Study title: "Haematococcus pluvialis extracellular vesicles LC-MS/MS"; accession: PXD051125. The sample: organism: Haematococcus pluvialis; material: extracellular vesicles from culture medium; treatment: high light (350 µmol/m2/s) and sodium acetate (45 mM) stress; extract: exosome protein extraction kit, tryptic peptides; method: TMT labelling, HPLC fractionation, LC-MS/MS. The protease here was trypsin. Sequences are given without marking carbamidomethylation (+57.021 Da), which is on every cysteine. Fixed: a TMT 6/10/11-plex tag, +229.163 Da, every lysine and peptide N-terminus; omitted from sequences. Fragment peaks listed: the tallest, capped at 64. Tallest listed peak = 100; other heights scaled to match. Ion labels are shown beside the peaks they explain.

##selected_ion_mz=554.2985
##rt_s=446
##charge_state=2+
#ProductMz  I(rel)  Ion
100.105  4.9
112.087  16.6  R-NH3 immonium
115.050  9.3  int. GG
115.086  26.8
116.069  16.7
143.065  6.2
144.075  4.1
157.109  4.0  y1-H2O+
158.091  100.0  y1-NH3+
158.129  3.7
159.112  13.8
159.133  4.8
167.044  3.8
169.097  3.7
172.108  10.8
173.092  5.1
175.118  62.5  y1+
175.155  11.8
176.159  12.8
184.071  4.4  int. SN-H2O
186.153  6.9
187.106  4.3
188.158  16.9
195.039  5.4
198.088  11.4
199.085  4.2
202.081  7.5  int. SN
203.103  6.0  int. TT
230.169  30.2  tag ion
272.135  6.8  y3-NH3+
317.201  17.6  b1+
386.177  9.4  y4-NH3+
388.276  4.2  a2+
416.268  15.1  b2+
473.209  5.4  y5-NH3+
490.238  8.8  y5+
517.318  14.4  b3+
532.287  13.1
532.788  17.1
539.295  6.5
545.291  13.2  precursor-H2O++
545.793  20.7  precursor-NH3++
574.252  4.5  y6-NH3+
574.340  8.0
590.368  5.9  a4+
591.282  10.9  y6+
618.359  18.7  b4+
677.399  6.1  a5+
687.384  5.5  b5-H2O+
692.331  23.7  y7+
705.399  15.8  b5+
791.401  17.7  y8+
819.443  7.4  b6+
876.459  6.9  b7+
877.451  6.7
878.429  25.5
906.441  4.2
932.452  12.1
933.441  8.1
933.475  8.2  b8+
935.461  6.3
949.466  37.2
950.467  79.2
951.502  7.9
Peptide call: SVTTSNGGR
Est. probability: 99%
Next best: nothing close
Molecular formula: C41[13C]4H79N14[15N]O17
Calculated mass: 1106.5883 Da
Precursor error: -5.3 ppm
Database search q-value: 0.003
Cleavage: one end was not made by the enzyme